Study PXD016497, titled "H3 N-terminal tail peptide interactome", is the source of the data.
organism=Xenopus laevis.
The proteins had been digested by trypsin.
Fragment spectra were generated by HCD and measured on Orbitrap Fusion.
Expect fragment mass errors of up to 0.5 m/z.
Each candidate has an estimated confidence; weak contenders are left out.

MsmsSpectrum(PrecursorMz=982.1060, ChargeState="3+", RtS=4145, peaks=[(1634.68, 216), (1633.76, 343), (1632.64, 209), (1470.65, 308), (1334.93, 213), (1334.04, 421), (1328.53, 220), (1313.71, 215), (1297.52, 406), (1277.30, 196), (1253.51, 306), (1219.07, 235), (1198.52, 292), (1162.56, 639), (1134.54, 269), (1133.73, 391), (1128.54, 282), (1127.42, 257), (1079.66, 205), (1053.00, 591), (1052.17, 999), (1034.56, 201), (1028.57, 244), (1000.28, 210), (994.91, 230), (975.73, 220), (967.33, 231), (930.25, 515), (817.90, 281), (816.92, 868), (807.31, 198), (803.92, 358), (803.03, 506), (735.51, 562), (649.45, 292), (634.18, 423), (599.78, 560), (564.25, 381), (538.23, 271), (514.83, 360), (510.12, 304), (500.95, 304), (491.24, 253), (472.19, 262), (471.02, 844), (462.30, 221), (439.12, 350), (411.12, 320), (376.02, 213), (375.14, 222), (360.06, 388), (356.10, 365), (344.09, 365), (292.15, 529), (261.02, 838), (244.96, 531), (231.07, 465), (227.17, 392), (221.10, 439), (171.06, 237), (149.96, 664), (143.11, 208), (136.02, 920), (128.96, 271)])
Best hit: YGAFVKPQHVAVGDYPEEDYGLDDEM, 99%
Calculated mass: 2943.2909 Da
Mass error: +1.8 ppm
From protein: MGC132396 protein (tbcb.S, Q3KPK1)
Species: Xenopus laevis
Peak identities: 136.02 = imm(Y) | 149.96 = y1 | 221.10 = b2 | 292.15 = b3 | 439.12 = b4 | 514.83 = b9(2+) | 538.23 = b5 | 564.25 = b10(2+) | 599.78 = b11(2+) | 649.45 = b12(2+) | 735.51 = b14(2+) | 803.03 = y21(3+) | 816.92 = b15(2+) | 930.25 = b17(2+) | 994.91 = b18(2+) | 1028.57 = b9 | 1052.17 = b19(2+) | 1127.42 = b10 | 1133.73 = b20(2+) | 1198.52 = b11 | 1219.07 = b22(2+) | 1253.51 = y22(2+) | 1297.52 = b12 | 1334.04 = b24(2+) | 1632.64 = b15